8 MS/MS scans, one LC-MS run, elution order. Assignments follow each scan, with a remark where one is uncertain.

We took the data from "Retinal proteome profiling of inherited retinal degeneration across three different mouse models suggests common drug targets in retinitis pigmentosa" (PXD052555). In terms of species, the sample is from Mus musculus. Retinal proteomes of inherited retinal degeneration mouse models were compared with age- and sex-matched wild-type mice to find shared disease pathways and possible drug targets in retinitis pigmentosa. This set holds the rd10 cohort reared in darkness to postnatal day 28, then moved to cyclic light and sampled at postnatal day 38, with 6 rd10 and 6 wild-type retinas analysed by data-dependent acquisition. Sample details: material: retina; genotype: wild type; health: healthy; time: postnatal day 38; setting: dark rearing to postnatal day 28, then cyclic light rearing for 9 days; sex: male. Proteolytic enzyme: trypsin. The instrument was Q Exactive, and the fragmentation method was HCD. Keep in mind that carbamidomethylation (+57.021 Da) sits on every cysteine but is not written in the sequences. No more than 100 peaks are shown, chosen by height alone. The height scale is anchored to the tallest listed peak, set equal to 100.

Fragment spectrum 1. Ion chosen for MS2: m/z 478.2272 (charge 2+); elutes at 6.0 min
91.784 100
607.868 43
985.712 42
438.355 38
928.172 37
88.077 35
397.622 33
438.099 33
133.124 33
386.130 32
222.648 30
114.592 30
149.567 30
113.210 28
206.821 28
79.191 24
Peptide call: VINDKHDD - outside chance
Measured neutral mass: 954.440 Da
Ion assignments:
386.130,y3

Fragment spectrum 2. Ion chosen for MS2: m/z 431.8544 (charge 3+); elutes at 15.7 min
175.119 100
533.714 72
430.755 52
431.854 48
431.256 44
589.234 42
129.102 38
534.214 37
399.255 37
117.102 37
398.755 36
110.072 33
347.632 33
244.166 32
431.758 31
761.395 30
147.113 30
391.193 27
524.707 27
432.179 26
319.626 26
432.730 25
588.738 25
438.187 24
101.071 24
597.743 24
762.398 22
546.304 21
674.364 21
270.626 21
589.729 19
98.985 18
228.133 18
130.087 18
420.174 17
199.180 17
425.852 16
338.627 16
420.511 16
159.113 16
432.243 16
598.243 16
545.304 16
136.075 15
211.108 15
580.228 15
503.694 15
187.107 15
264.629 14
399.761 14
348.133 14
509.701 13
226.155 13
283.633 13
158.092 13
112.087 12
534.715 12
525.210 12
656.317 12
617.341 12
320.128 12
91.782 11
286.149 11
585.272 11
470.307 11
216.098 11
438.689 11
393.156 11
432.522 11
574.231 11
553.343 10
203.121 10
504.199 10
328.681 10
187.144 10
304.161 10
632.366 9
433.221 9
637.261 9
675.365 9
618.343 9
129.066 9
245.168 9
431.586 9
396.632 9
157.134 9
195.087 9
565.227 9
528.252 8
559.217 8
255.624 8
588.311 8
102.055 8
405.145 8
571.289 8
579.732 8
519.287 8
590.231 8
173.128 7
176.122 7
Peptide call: VQSGLDAGHSER + a calcium ion in place of two protons (+37.947 Da) (site open) - probable
Measured neutral mass: 1292.541 Da
Ion assignments:
175.119,y1
304.161,y2
391.193,y3
528.252,y4
264.629,y4^2+
585.272,y5
405.145,y7^2+
533.714,y10^2+
597.743,y11^2+
228.133,b2
158.092,y1-NH3
286.149,y2-H2O
255.624,y4-H2O^2+
396.632,y7-NH3^2+
524.707,y10-H2O^2+
588.738,y11-H2O^2+
589.234,y11-NH3^2+
211.108,b2-NH3
425.852,precursor-H2O^3+
431.854,precursor^3+
101.071,imm. Q
102.055,imm. E
110.072,imm. H
112.087,imm. R-NH3
176.122,y1 iso1
525.210,y10-H2O^2+ iso1
534.214,y10^2+ iso1
534.715,y10^2+ iso2
598.243,y11^2+ iso1

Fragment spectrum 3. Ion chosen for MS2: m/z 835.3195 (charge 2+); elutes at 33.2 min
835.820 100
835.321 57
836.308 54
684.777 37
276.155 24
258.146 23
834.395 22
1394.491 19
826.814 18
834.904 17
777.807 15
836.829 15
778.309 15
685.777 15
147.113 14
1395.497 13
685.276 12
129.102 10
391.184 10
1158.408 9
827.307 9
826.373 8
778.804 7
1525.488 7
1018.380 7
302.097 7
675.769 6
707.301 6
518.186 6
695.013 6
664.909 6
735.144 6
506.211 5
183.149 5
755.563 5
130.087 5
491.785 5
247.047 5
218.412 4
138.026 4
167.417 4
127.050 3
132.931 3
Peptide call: DGEPIENEEEDDEK, carrying a sodium ion in place of a proton (+21.982 Da) at an undetermined site - probable
Measured neutral mass: 1668.624 Da
Ion assignments:
147.113,y1
276.155,y2
391.184,y3
506.211,y4
1158.408,y9
684.777,y11^2+
777.807,y13^2+
302.097,b3
1394.491,b12
129.102,y1-H2O
130.087,y1-NH3
258.146,y2-H2O
675.769,y11-H2O^2+
826.814,precursor-NH3^2+
835.321,precursor^2+
685.276,y11^2+ iso1
685.777,y11^2+ iso2
778.309,y13^2+ iso1
778.804,y13^2+ iso2
835.820,precursor^2+ iso1
1395.497,b12 iso1

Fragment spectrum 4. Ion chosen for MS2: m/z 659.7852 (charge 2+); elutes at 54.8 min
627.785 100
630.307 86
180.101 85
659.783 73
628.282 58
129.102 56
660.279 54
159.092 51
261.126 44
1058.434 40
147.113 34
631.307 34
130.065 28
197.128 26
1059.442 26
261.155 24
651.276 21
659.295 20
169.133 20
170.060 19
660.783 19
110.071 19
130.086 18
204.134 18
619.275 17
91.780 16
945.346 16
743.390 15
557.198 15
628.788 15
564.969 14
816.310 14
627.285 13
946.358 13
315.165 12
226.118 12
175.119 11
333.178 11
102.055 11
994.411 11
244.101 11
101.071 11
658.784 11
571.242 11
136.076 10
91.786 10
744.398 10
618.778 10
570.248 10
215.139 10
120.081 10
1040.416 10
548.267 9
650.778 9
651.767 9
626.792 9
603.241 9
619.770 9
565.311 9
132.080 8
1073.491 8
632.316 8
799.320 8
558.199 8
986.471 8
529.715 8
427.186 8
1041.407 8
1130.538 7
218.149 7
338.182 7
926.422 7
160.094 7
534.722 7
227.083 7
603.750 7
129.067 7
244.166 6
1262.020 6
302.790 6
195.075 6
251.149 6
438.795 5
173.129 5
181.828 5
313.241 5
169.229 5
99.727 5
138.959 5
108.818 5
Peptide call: LM(ox)IEMDGTENK plus a sodium ion in place of a proton (+21.982 Da), site not determined - probable
Measured neutral mass: 1317.556 Da
Ion assignments:
147.113,y1
261.155,y2
570.248,y5
816.310,y7
945.346,y8
1058.434,y9
603.241,y10^2+
261.126,b2
129.102,y1-H2O
130.086,y1-NH3
1041.407,y9-NH3
571.242,y10-CH4SO^2+
197.128,b2-CH4SO
994.411,b9-CH4SO
627.785,precursor-CH4SO^2+
650.778,precursor-H2O^2+
651.276,precursor-NH3^2+
659.783,precursor^2+
102.055,imm. E
628.282,precursor-CH4SO^2+ iso1
628.788,precursor-CH4SO^2+ iso2
660.279,precursor^2+ iso1
660.783,precursor^2+ iso2
946.358,y8 iso1
1059.442,y9 iso1

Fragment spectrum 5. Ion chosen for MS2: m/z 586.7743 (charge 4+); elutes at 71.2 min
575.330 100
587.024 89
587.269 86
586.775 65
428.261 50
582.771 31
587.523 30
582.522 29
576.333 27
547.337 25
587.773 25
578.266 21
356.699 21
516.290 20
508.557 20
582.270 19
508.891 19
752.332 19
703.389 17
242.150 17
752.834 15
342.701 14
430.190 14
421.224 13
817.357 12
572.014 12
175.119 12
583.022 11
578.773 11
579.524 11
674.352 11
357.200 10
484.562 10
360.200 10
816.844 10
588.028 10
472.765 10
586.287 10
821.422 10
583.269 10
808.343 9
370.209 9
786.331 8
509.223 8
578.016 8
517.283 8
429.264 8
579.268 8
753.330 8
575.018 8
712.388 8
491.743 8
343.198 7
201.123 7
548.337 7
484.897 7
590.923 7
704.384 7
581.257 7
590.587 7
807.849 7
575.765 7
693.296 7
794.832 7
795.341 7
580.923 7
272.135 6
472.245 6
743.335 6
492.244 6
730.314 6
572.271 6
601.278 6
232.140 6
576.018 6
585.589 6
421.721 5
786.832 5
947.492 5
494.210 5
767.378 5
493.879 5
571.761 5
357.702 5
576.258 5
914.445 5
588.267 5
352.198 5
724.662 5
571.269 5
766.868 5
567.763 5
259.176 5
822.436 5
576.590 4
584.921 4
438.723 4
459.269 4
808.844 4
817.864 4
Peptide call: RLTGFHETSNINDFSAGVANR plus a calcium ion in place of two protons (+37.947 Da), site not determined - probable
Measured neutral mass: 2343.068 Da
Ion assignments:
175.119,y1
360.200,y3
459.269,y4
516.290,y5
674.352,y7
821.422,y8
601.278,y11^2+
752.332,y14^2+
816.844,y15^2+
590.587,y16^3+
428.261,b4
575.330,b5
712.388,b6
356.699,b6^2+
421.224,b7^2+
572.271,b10^2+
508.557,b13^3+
272.135,y2-NH3
693.296,y13-NH3^2+
743.335,y14-H2O^2+
807.849,y15-H2O^2+
808.343,y15-NH3^2+
547.337,a5
582.270,precursor-H2O^4+
582.522,precursor-NH3^4+
586.775,precursor^4+
357.200,b6^2+ iso1
357.702,b6^2+ iso2
421.721,b7^2+ iso1
429.264,b4 iso1
508.891,b13^3+ iso1
509.223,b13^3+ iso2
548.337,a5 iso1
582.771,precursor-NH3^4+ iso1
583.022,precursor-NH3^4+ iso2
583.269,precursor-NH3^4+ iso3
587.024,precursor^4+ iso1
590.923,y16^3+ iso1
752.834,y14^2+ iso1
753.330,y14^2+ iso2
808.844,y15-NH3^2+ iso1

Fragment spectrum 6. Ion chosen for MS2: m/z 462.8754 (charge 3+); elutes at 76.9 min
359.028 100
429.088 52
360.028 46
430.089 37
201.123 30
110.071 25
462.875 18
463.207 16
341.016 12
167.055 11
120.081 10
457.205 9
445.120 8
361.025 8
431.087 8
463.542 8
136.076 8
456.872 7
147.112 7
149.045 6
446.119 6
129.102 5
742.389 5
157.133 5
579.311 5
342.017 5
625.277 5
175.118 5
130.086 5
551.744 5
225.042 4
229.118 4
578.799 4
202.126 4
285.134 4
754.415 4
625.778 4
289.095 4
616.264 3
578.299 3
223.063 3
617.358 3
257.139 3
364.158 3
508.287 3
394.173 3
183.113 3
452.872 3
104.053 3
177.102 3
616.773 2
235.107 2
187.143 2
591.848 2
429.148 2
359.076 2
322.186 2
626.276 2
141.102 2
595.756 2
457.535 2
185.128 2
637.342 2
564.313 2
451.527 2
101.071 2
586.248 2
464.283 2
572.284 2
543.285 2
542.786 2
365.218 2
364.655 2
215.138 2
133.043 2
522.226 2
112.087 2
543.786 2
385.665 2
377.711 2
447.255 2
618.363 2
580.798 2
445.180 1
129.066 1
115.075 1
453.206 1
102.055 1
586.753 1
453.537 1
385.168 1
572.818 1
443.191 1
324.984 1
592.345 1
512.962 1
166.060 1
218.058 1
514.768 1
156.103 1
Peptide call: unassigned
Measured neutral mass: 1385.604 Da

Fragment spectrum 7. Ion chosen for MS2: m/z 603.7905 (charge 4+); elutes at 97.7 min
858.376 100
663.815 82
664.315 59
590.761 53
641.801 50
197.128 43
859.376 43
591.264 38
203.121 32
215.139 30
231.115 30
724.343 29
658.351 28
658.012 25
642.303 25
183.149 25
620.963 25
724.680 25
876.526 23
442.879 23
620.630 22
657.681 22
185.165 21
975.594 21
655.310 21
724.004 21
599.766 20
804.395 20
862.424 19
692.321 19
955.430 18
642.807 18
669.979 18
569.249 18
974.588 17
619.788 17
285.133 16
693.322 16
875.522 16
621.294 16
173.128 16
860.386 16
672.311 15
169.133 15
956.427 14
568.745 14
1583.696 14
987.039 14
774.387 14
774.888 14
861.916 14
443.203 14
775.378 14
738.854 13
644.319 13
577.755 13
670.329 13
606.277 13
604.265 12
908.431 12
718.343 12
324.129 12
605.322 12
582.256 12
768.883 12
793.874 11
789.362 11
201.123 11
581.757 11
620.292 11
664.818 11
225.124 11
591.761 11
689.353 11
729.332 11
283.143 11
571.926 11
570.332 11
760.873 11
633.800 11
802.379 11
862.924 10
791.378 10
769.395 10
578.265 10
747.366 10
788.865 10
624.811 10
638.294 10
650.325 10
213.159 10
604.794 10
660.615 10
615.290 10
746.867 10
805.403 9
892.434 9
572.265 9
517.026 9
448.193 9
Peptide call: none found
Measured neutral mass: 2411.133 Da

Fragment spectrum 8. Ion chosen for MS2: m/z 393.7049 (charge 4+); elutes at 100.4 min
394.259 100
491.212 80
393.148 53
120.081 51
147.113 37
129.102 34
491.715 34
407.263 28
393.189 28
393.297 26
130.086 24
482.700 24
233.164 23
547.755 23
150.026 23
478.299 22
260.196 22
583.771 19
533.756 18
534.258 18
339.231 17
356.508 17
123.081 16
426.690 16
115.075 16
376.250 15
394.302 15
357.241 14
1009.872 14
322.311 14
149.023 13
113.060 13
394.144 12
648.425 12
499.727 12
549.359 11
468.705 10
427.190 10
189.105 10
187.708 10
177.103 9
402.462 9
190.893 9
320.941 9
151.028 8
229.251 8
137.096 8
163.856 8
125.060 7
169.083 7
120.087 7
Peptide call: KVESLQEEIAFLK and a calcium ion in place of two protons (+37.947 Da), position not fixed by the fragments - probable
Measured neutral mass: 1570.790 Da
Ion assignments:
147.113,y1
260.196,y2
407.263,y3
478.299,y4
426.690,b7^2+
491.212,b8^2+
547.755,b9^2+
129.102,y1-H2O
130.086,y1-NH3
482.700,b8-NH3^2+
120.081,imm. F
427.190,b7^2+ iso1
491.715,b8^2+ iso1